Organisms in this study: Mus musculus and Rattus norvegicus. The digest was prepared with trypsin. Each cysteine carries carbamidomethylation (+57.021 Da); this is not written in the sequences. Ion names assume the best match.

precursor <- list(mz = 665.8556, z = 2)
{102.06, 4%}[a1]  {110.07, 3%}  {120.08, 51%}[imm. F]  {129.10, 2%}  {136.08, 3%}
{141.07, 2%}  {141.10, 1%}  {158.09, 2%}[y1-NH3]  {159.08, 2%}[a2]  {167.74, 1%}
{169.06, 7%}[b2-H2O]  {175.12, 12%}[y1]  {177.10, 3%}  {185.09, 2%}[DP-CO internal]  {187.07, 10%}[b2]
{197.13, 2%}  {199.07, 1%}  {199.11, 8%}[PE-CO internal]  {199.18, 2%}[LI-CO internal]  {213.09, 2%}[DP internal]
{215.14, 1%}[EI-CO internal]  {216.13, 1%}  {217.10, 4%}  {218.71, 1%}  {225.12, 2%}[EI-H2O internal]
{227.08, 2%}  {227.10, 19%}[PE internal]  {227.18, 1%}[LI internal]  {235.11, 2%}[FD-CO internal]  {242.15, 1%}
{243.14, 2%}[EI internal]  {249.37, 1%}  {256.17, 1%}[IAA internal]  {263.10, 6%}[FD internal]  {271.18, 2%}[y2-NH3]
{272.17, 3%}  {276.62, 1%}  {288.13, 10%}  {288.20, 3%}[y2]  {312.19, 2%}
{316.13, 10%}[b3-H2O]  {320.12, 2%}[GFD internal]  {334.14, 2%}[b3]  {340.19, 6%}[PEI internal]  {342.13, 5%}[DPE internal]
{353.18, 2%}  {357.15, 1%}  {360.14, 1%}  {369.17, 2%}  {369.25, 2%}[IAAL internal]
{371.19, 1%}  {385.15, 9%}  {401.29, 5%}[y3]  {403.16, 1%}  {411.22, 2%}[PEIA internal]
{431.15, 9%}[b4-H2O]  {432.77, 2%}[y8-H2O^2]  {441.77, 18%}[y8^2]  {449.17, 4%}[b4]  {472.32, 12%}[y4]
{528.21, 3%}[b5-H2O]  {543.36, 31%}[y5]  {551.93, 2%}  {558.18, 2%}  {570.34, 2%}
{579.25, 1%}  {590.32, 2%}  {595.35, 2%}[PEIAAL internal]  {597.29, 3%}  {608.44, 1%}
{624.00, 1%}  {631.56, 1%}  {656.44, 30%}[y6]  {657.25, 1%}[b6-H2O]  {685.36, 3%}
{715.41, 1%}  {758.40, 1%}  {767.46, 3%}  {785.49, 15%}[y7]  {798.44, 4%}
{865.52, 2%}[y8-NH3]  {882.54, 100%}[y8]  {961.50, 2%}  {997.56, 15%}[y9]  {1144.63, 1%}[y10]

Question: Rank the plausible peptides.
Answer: Q(deam)GFDPEIAALIR
Posterior probability: 99%